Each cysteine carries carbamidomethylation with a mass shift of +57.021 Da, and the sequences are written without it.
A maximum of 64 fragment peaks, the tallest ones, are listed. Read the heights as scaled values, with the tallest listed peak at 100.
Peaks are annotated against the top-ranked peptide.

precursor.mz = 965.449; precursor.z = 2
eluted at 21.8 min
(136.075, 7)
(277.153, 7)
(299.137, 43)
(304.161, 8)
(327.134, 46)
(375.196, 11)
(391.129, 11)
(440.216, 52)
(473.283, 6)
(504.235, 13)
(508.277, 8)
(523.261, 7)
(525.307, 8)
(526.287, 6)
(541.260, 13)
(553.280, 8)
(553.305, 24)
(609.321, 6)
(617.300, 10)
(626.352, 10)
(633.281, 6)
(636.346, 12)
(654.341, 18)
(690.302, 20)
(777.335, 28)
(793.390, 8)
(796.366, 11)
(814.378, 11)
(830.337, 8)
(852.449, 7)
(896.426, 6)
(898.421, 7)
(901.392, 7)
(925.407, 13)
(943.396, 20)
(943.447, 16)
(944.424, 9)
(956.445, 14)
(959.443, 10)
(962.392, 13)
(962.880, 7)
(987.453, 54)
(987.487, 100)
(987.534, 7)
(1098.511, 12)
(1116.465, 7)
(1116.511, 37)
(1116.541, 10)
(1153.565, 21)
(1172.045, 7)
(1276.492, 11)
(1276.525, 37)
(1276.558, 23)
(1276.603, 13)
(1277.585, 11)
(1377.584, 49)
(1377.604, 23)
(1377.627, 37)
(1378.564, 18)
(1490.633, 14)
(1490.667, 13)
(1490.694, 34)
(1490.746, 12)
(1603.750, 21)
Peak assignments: 304.161 is y2 | 375.196 is y3 | 504.235 is y4 | 633.281 is y5 | 690.302 is y6 | 777.335 is y7 | 987.487 is y9 | 1116.511 is y10 | 1276.558 is y11 | 1377.604 is y12 | 1490.667 is y13 | 1603.750 is y14 | 327.134 is b2 | 440.216 is b3 | 553.305 is b4 | 654.341 is b5 | 814.378 is b6 | 943.447 is b7 | 1153.565 is b9 | 1098.511 is y10-18 | 793.390 is y14-18^2+ | 636.346 is b5-18 | 796.366 is b6-18 | 925.407 is b7-18 | 299.137 is a2 | 525.307 is a4 | 626.352 is a5 | 956.445 is precursor-18^2+ | 277.153 is YL internal | 391.129 is TCE internal | 136.075 is immonium Y
Best hit: YYLLTCEPLSGEEAER (prob. 99%)
Chemical formula: C84H128N20O30S
Monoisotopic mass: 1928.8826 Da
Explained intensity: 57%
Cleavages seen: 12 of 15
Measured neutral mass: 1928.883 Da
Order taken from the database: P8-L9, E15-R16

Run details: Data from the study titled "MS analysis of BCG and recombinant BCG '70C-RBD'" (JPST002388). Conditions of this sample: organism: Mycobacterium bovis BCG; medium: Sauton medium; extract: SDS-PAGE gel band, in-gel trypsin digest. Protease for the digest: trypsin. The instrument in this experiment was TripleTOF 5600.